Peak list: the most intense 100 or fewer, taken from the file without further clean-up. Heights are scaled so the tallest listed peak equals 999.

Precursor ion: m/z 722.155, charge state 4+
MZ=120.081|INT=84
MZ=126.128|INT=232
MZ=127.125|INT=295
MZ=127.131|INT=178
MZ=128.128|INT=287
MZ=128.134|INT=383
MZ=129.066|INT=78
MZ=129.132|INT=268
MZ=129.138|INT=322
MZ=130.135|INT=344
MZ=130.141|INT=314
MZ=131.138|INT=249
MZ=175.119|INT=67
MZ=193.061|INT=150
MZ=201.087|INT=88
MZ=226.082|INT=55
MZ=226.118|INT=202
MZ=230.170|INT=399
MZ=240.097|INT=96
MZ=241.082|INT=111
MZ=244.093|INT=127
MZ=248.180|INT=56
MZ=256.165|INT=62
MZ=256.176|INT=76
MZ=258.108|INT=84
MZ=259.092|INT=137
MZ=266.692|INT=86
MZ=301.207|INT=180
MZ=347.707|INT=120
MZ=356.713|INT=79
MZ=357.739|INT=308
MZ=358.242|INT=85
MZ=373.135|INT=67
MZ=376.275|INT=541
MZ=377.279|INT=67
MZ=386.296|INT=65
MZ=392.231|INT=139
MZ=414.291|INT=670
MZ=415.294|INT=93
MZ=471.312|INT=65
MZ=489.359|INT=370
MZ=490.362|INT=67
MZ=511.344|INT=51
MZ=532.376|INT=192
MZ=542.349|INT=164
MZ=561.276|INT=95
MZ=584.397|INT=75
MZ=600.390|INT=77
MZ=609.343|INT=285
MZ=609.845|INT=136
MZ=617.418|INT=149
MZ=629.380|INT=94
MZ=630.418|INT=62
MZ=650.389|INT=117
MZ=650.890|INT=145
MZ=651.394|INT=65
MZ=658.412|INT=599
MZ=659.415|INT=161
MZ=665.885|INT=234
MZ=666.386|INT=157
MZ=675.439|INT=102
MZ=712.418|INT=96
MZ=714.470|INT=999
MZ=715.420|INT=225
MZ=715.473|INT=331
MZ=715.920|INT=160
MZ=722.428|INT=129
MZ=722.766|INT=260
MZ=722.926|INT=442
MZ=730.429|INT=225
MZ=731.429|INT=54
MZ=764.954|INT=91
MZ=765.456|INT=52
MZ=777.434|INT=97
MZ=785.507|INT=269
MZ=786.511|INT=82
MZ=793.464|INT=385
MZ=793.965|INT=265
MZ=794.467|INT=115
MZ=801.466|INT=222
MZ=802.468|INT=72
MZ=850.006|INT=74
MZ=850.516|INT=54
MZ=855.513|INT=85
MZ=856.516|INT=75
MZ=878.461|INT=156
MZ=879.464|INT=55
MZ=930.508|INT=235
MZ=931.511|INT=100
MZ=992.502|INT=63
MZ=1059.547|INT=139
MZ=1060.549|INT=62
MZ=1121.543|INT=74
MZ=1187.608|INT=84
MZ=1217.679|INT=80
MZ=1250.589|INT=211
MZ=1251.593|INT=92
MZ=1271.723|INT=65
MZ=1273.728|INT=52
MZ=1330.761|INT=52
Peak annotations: 175.119 = y1 +R, 532.376 = y2 +K(tmt), 266.692 = y2++, 1217.679 = y9, 609.343 = y9++, 1330.761 = y10 +L, 665.885 = y10++, 715.420 = y11++ +V, 764.954 = y12++ +V, 793.464 = y13++ +G, 850.006 = y14++ +L, 301.207 = b1 +(tmt)-A, 414.291 = b2 +L, 542.349 = b3 +Q, 629.380 = b4 +S, 730.429 = b5 +T, 801.466 = b6 +A, 930.508 = b7 +E, 1059.547 = b8 +E, 1187.608 = b9 +Q, 712.418 = b5-H2O, 386.296 = a2, 256.165 = int. GVV, 230.170 = tag ion, 126.128 = tag reporter, 127.125 = tag reporter, 127.131 = tag reporter, 128.128 = tag reporter, 128.134 = tag reporter, 129.132 = tag reporter, 129.138 = tag reporter, 130.135 = tag reporter, 130.141 = tag reporter, 131.138 = tag reporter, 415.294 = b2 isotope, 609.845 = y9++ isotope, 666.386 = y10++ isotope, 715.920 = y11++ isotope, 731.429 = b5 isotope, 765.456 = y12++ isotope, 793.965 = y13++ isotope, 794.467 = y13++ 2nd isotope, 802.468 = b6 isotope, 931.511 = b7 isotope, 1060.549 = b8 isotope
Top candidate: (tmt)-ALQSTAEEQLGVVLGTVQGQDK(tmt)R (99%)
Mods: a TMT 6/10/11-plex tag on the N-terminus and a TMT 6/10/11-plex tag on K22 | Molecular formula: C118[13C]8H215N33[15N]2O41 | Bond coverage: 16 of 22 | Taxon: Equus caballus | Precursor neutral mass: 2884.591 Da | Residues the ladder does not order: G15-D21

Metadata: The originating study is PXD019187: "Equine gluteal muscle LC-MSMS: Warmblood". Sample origin: Equus caballus. The sample: strain: Warmblood; material: gluteus medius muscle; mixed groups: myofibrillar myopathy and control horses in one TMT10 set; extract: RIPA buffer protein extract, tryptic peptides. The digesting enzyme was trypsin. Instrument used: Q Exactive HF.